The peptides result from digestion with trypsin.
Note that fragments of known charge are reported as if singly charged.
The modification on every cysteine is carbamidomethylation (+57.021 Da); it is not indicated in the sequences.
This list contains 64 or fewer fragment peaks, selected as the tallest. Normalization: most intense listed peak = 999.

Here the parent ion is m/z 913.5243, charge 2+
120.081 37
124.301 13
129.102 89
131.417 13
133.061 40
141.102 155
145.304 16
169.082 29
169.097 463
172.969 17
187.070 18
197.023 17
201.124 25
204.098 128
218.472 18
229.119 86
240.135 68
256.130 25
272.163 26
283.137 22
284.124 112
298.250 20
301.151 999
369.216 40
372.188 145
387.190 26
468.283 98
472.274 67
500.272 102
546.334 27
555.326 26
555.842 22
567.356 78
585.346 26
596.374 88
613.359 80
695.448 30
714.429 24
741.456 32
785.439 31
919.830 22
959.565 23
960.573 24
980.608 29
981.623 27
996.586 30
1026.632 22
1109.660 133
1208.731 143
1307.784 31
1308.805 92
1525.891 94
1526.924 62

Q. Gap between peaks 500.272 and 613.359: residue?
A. Subtraction gives 113.087, which matches the residue mass of leucine or isoleucine (L/I) (113.084).

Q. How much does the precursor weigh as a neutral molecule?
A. The calculation (m/z − 1.00728) × 2 returns 1825.034 Da.

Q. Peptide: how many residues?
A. Its length is 18 residues.

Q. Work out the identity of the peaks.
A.
m/z 133.061: y1
m/z 204.098: y2
m/z 301.151: y3
m/z 372.188: y4
m/z 229.119: b2
m/z 387.190: b4
m/z 500.272: b5
m/z 613.359: b6
m/z 741.456: b7
m/z 996.586: b10
m/z 1109.660: b11
m/z 555.326: b11++
m/z 1208.731: b12
m/z 1307.784: b13
m/z 1525.891: b15
m/z 187.070: y2-NH3
m/z 284.124: y3-NH3
m/z 546.334: b11-H2O++
m/z 201.124: a2
m/z 472.274: a5
m/z 141.102: internal AP-CO
m/z 169.097: internal AP
m/z 240.135: internal APA
m/z 256.130: internal PGT
m/z 272.163: internal TGI
m/z 369.216: internal PGTI
m/z 468.283: internal PGTIV
m/z 120.081: immonium F

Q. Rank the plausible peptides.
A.
* VETGILKPGTIVVFAPAN [99%]

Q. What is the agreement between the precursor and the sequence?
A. The calculated value is m/z 913.5247, and the resulting error is -0.5 ppm.

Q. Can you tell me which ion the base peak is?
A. The peak at m/z 301.151 is the ion y3, which here means the last 3 residues (PAN), charge 1+.

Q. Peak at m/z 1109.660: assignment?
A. The m/z 1109.660 peak is b11, meaning the first 11 residues (VETGILKPGTI), charge 1+.